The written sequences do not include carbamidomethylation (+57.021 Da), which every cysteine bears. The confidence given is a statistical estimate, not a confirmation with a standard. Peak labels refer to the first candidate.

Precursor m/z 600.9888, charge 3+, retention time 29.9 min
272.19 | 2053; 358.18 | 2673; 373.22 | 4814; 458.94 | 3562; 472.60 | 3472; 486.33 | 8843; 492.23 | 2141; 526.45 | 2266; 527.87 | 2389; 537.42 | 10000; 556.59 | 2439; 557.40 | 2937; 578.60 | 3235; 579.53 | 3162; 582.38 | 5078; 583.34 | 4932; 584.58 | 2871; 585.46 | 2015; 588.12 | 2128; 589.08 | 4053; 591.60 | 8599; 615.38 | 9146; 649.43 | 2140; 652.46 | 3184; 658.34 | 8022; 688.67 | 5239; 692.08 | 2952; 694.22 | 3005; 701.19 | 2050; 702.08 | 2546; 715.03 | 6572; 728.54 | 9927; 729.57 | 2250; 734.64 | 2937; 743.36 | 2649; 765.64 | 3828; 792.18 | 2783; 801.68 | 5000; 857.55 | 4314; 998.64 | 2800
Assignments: 272.19 -> y_2, 373.22 -> y_3, 472.60 -> b_8^2, 486.33 -> y_4, 537.42 -> b_9^2, 615.38 -> y_5, 649.43 -> b_11-18^2, 658.34 -> b_11^2, 715.03 -> b_12^2, 728.54 -> y_6, 729.57 -> y_6+i, 765.64 -> b_13^2, 801.68 -> y_13^2, 857.55 -> y_7
Sequence: AKIKDDCIELELTPR
P(correct): 0.50
Other possibilities: AKIKDDCLELELTPR (prob. 0.50)
Measured neutral mass: 1799.945 Da

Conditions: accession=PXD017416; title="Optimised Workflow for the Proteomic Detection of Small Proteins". Material from Bacillus subtilis subsp. subtilis str. 168 was analysed. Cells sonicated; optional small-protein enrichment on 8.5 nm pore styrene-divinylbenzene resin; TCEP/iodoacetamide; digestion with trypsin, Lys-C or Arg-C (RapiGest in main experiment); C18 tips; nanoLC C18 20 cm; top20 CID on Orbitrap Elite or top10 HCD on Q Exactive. The proteins had been digested by trypsin. Fragmentation | CID. Fragment m/z values are accurate only to about 0.5.